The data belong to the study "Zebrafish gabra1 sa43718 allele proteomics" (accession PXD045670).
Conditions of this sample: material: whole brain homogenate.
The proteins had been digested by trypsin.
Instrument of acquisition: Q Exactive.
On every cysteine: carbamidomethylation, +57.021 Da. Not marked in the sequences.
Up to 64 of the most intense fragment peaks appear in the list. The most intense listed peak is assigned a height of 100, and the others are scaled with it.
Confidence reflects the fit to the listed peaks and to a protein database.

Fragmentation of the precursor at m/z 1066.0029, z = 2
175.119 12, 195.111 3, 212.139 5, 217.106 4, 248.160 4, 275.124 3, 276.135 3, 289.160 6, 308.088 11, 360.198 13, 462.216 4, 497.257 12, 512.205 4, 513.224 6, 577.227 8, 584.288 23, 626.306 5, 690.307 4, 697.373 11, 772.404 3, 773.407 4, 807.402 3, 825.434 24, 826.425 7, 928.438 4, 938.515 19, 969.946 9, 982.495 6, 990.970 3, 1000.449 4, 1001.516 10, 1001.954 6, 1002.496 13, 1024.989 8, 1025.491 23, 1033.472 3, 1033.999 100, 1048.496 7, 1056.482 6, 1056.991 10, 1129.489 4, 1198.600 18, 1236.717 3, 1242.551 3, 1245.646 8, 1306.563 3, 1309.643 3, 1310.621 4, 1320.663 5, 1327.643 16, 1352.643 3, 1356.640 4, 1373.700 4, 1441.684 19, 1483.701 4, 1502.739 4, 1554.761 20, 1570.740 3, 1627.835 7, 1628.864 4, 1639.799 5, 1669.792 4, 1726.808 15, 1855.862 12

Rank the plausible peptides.
KM(+15.99)EGDLNEMEIQLSHANR
P(correct): 99%

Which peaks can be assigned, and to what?
y1 175.12; b2-CH4SO 212.14; b2 276.14; y2 289.16; y3 360.20; y4 497.26; b5 577.23; y5 584.29; b6 690.31; y6 697.37; y7 825.43; y16 2+ 928.44; y8 938.52; b17-H2O 2+ 969.95; y17 2+ 1001.95; precursor-CH4SO 2+ 1034.00; precursor-H2O 2+ 1056.99; b10-CH4SO 1129.49; y10 1198.60; b11 1306.56; y11-H2O 1309.64; y11-NH3 1310.62; y11 1327.64; y12 1441.68; b13-CH4SO 1483.70; y13 1554.76; b14-CH4SO 1570.74; y14 1669.79; y15 1726.81; y16 1855.86